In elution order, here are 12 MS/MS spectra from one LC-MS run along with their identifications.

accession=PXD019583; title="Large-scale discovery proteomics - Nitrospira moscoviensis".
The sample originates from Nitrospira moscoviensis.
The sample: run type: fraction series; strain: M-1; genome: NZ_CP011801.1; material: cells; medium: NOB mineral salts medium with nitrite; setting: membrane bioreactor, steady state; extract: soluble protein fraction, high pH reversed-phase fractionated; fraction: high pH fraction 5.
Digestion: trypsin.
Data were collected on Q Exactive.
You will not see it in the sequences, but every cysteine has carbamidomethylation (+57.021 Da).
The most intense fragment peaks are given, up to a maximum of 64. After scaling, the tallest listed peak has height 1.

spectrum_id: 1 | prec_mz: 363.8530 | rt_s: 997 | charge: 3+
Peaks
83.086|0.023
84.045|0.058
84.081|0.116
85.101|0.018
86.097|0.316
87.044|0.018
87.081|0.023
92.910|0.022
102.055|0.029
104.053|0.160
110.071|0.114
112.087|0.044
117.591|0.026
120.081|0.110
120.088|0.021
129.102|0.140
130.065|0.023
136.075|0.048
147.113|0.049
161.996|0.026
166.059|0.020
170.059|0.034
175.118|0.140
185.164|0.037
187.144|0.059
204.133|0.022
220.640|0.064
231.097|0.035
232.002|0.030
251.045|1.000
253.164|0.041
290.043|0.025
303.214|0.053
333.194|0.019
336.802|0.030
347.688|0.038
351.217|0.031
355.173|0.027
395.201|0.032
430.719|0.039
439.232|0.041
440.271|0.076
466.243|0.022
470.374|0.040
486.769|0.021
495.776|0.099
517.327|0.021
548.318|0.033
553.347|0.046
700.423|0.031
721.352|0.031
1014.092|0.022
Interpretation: MEEFLHKR (near certain, 99%)
Calculated mass: 1088.5437 Da
Mass error: -6.0 ppm
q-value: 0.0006
From protein: Negative regulator of genetic competence ClpC/MecB (clpC, A0A0K2GD33)
Peak assignments: 86.10 imm. L/I, 104.05 imm. M, 175.12 y1+, 84.08 imm. K-NH3, 110.07 imm. H, 120.08 imm. F, 440.27 y3+, 220.64 y3++, 84.05 imm. E-H2O, 303.21 y2+, 553.35 y4+, 112.09 imm. R-NH3, 700.42 y5+, 102.06 imm. E

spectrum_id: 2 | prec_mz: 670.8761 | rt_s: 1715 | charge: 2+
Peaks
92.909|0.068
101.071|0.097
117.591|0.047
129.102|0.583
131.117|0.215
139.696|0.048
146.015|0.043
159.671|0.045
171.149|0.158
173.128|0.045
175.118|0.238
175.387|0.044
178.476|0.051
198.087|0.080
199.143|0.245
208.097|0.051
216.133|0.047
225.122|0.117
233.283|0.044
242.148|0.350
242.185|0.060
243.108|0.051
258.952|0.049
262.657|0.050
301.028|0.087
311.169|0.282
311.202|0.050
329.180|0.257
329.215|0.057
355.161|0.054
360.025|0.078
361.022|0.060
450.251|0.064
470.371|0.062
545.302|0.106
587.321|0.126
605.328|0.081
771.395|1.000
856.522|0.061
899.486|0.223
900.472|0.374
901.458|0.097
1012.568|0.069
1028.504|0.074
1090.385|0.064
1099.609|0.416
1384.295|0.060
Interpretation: IQSLKPEQIER (near certain, 99%)
Calculated mass: 1339.7460 Da
Mass error: -6.2 ppm
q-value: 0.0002
Peak assignments: 771.40 y6+, 1099.61 y9+, 242.15 b2+, 311.17 b3-H2O+, 329.18 b3+, 175.12 y1+, 899.49 y7+, 225.12 b2-NH3+, 545.30 y4+, 101.07 imm. Q, 605.33 y10-H2O++, 1012.57 y8+, 450.25 y7++, 242.19 int(LK), 329.22 int(SLK), 355.16 int(PEQ)

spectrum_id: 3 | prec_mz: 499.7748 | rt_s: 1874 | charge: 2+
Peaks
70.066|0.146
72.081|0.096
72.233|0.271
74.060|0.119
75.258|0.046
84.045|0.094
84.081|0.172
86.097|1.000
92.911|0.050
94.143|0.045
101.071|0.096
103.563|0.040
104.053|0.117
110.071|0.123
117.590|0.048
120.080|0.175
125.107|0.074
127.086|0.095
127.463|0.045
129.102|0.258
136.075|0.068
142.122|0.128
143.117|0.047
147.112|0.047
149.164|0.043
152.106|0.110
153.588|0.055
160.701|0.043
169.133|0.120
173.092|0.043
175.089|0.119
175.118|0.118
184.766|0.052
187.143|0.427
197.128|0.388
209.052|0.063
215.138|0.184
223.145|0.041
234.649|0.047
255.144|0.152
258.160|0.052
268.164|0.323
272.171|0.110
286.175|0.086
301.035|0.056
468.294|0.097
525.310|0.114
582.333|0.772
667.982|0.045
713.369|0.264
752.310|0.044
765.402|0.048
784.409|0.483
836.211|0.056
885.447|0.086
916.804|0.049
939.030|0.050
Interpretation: LTAMGGPVPR (near certain, 99%)
Calculated mass: 997.5379 Da
Mass error: -2.8 ppm
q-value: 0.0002
From protein: Pyruvate dehydrogenase E1 component (pdhA, A0A0K2GIK6)
Peak assignments: 86.10 imm. L/I, 582.33 y6+, 784.41 y8+, 187.14 a2+, 197.13 b2-H2O+, 268.16 b3-H2O+, 713.37 y7+, 215.14 b2+, 255.14 y2-NH3+, 70.07 imm. P, 74.06 imm. T, 175.12 y1+, 104.05 imm. M, 525.31 y5+, 272.17 y2+, 468.29 y4+, 72.08 imm. V, 885.45 y9+, 286.18 b3+, 173.09 int(TA)

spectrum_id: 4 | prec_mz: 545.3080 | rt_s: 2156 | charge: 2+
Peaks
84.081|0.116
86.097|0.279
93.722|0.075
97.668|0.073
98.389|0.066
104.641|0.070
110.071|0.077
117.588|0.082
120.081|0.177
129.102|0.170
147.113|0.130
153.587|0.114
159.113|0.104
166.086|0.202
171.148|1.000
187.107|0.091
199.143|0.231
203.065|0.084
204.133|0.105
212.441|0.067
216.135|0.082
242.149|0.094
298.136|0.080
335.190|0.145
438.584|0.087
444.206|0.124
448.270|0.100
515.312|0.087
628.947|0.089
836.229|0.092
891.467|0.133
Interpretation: VVDSLQLTSK (very likely, 90%)
Calculated mass: 1088.6077 Da
Mass error: -5.8 ppm
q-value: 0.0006
From protein: Peroxiredoxin (bcp3, A0A0K2GCR5)
Peak assignments: 171.15 a2+, 86.10 imm. L/I, 199.14 b2+, 129.10 y1-H2O+, 335.19 y3+, 891.47 y8+, 147.11 y1+, 444.21 int(DSLQ), 84.08 imm. K-NH3, 448.27 y4+, 242.15 int(LQ), 203.07 int(DS), 216.14 y2-H2O+

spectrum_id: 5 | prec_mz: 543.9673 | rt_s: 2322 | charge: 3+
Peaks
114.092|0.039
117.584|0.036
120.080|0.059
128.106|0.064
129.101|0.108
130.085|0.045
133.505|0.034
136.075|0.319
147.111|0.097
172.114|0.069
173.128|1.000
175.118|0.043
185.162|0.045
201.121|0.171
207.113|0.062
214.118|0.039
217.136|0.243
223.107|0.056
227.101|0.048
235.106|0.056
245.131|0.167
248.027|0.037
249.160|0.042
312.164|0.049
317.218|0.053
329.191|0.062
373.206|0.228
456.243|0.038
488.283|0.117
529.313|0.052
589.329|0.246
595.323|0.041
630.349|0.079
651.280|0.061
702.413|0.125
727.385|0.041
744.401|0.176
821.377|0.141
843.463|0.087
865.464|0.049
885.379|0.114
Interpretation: KHEVTVAYITGNGLK (near certain, 99%)
Calculated mass: 1628.8886 Da
Mass error: -5.2 ppm
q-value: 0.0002
From protein: Threonine synthase (thrC, A0A0K2GD70)
Peak assignments: 136.08 imm. Y, 589.33 y6+, 702.41 y7+, 488.28 y5+, 129.10 y1-H2O+, 147.11 y1+, 317.22 y3+, 865.46 y8+, 130.09 y1-NH3+, 595.32 b5+

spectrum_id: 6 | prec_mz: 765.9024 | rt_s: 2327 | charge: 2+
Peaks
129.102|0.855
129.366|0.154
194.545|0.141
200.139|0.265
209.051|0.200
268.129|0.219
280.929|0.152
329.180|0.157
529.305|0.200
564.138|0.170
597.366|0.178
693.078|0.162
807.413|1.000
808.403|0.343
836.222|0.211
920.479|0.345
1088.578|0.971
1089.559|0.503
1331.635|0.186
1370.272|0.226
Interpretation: AKENPAIGGIGSNFR (very likely, 90%)
Calculated mass: 1529.7950 Da
Mass error: -3.1 ppm
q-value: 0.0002
From protein: Multidrug efflux system protein (NITMOv2_0025, A0A0K2G6J6)
Peak assignments: 807.41 y8+, 1088.58 y11+, 920.48 y9+, 200.14 b2+, 329.18 b3+

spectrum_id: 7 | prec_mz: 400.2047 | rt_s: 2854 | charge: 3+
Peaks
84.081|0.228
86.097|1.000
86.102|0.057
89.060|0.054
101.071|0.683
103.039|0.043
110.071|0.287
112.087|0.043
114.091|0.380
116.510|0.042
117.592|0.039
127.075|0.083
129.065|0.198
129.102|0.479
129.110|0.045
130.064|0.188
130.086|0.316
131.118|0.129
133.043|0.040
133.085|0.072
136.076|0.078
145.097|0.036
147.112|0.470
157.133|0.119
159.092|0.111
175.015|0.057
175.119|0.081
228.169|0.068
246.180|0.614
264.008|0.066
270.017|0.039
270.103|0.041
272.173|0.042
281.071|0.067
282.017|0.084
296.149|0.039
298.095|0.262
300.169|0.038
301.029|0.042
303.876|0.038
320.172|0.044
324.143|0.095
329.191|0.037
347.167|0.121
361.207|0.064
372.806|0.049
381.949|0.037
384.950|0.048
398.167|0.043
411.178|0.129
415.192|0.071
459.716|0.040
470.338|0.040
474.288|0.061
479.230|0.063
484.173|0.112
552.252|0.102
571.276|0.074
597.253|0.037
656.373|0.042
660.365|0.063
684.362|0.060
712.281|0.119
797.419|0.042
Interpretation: GALCHWIDVK (near certain, 99%)
Calculated mass: 1197.5965 Da
Mass error: -3.5 ppm
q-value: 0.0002
From protein: Putative NiFe hydrogenase large subunit (NITMOv2_1640, A0A088NAA0)
Peak assignments: 86.10 imm. L/I, 101.07 a2+, 246.18 y2+, 129.10 y1-H2O+, 147.11 y1+, 130.09 y1-NH3+, 110.07 imm. H, 298.10 int(CH), 84.08 imm. K-NH3, 129.07 b2+, 411.18 int(LCH), 484.17 int(CHW), 159.09 imm. W, 552.25 int(HWID), 324.14 int(HW), 415.19 int(WID), 228.17 y2-H2O+, 361.21 y3+, 479.23 y7++, 660.37 y5+, 474.29 y4+, 272.17 int(WI-CO), 797.42 y6+, 133.04 imm. C(cam), 296.15 int(HW-CO), 300.17 int(WI), 597.25 int(LCHW)

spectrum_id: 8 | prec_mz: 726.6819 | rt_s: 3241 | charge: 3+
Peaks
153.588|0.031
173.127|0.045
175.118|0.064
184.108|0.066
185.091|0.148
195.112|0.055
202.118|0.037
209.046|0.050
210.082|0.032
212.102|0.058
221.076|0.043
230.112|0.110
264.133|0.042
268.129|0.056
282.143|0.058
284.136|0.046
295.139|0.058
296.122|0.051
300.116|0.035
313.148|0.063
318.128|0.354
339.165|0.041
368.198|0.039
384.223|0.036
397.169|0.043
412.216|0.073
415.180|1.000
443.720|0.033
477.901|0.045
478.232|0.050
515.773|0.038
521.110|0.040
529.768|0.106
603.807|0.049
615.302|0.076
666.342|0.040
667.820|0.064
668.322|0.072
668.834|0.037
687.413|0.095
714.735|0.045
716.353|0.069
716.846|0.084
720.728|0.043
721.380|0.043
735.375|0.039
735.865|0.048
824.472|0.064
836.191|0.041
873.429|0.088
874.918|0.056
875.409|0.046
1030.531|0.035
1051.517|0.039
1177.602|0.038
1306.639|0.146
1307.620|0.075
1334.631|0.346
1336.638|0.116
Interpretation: QTTVPWQQRPAGHFEPPSD (very likely, 90%)
Calculated mass: 2177.0290 Da
Mass error: -2.4 ppm
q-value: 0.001
From protein: HTH cro/C1-type domain-containing protein (NITMOv2_3167, A0A0K2GF37)
Peak assignments: 415.18 y4+, 318.13 y3+, 185.09 int(PS), 230.11 b2+, 873.43 b15-H2O++, 412.22 b4-H2O+, 313.15 b3-H2O+, 212.10 b2-H2O+, 282.14 int(PPS), 195.11 int(PP), 735.87 b13-NH3++, 284.14 int(PW), 397.17 y4-H2O+, 221.08 y2+, 264.13 int(PPS-H2O), 735.38 b13-H2O++, 202.12 a2+, 300.12 y3-H2O+

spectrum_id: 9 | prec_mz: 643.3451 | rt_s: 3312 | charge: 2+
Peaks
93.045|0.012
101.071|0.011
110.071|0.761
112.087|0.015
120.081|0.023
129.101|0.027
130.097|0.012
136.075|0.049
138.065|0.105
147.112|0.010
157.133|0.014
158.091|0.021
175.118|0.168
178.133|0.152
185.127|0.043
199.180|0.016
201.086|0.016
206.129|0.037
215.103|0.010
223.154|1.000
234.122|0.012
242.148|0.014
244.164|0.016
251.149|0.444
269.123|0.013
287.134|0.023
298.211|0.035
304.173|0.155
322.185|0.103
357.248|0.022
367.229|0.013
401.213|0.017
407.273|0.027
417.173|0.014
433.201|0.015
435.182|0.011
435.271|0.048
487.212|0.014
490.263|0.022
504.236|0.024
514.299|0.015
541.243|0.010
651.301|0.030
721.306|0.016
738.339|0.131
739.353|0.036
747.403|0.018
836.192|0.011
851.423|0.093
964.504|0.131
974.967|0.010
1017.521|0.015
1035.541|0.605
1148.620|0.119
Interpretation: HIALISFAEER (near certain, 99%)
Calculated mass: 1284.6826 Da
Mass error: -5.4 ppm
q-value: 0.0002
From protein: Small ribosomal subunit protein bS18 (rpsR, A0A0K2G8B0)
Peak assignments: 223.15 a2+, 110.07 imm. H, 1035.54 y9+, 251.15 b2+, 175.12 y1+, 304.17 b3-H2O+, 738.34 y6+, 964.50 y8+, 1148.62 y10+, 322.19 b3+, 851.42 y7+, 435.27 b4+, 185.13 int(IA), 298.21 int(IAL), 651.30 y5+, 407.27 a4+, 504.24 y4+, 120.08 imm. F, 287.13 y2-NH3+, 158.09 y1-NH3+, 721.31 y6-NH3+, 201.09 int(AE), 112.09 imm. R-NH3, 1017.52 y9-H2O+, 433.20 y3+, 487.21 y4-NH3+, 157.13 int(IA-CO), 435.18 int(SFAE)

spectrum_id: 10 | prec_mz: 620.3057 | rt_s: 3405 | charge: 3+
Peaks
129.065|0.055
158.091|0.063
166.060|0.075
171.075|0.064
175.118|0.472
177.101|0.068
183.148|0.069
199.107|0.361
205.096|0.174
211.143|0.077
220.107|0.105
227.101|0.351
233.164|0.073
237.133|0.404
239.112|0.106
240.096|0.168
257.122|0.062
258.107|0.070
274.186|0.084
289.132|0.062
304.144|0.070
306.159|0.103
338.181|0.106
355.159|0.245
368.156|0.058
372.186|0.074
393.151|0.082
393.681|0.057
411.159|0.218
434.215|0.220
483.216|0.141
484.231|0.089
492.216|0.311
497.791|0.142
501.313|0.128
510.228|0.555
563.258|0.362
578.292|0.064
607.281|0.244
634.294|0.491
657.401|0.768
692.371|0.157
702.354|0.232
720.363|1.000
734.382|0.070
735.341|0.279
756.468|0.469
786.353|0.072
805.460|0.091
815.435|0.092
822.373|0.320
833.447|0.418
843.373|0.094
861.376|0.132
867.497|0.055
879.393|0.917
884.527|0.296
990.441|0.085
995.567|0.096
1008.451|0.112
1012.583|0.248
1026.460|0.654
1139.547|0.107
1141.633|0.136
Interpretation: VHTGDPLIFGSTAEQMR (near certain, 99%)
Calculated mass: 1857.9043 Da
Mass error: -4.9 ppm
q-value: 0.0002
From protein: Precorrin-4 C(11)-methyltransferase (cobM, A0A0K2GAQ3)
Peak assignments: 720.36 b7+, 879.39 y8+, 1026.46 y9+, 510.23 b5+, 634.29 y5+, 175.12 y1+, 833.45 b8+, 237.13 b2+, 563.26 y4+, 822.37 y7+, 492.22 b5-H2O+, 735.34 y6+, 607.28 b6+, 702.35 b7-H2O+, 434.22 y3+, 411.16 int(HTGD), 205.10 int(FG), 240.10 int(EQ-H2O), 692.37 a7+, 861.38 y8-H2O+, 1008.45 y9-H2O+, 1139.55 y10+, 338.18 b3+, 239.11 int(HT), 306.16 y2+, 815.44 b8-H2O+, 211.14 int(PL), 304.14 b6++, 258.11 int(EQ), 183.15 int(PL-CO), 177.10 int(FG-CO), 158.09 y1-NH3+, 289.13 y2-NH3+

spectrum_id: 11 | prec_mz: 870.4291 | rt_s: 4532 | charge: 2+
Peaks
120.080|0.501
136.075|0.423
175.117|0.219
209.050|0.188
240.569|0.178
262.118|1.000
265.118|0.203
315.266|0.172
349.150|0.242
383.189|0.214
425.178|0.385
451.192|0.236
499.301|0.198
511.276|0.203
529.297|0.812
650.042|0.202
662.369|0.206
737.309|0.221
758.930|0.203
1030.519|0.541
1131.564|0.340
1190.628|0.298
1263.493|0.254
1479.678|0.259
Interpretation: FNYAITPAGFEPVDAK (very likely, 90%)
Calculated mass: 1738.8566 Da
Mass error: -7.5 ppm
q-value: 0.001
From protein: Outer membrane protein beta-barrel domain-containing protein (NITMOv2_0209, A0A0K2G6S3)
Peak assignments: 262.12 b2+, 529.30 y5+, 1030.52 y10+, 120.08 imm. F, 136.08 imm. Y, 425.18 b3+, 1131.56 y11+, 349.15 int(NYA), 383.19 int(PVDA)

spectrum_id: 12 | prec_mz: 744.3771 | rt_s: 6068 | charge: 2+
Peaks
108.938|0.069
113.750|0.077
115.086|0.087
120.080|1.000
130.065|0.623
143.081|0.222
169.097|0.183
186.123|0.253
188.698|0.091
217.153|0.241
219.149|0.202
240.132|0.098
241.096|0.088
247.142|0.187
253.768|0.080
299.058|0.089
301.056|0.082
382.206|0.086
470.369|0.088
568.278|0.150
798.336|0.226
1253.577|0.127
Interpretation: AAAPAWAEQDIFVV (very likely, 90%)
Calculated mass: 1486.7456 Da
Mass error: -4.0 ppm
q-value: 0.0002
From protein: Putative NiFe hydrogenase small subunit (hupS, A0A088NA13)
Peak assignments: 120.08 imm. F, 186.12 a3+, 217.15 y2+, 143.08 b2+, 219.15 int(FV-CO), 247.14 int(FV), 169.10 int(AP), 568.28 b6+, 1253.58 b12-H2O+, 240.13 int(AAP), 115.09 a2+, 382.21 b5+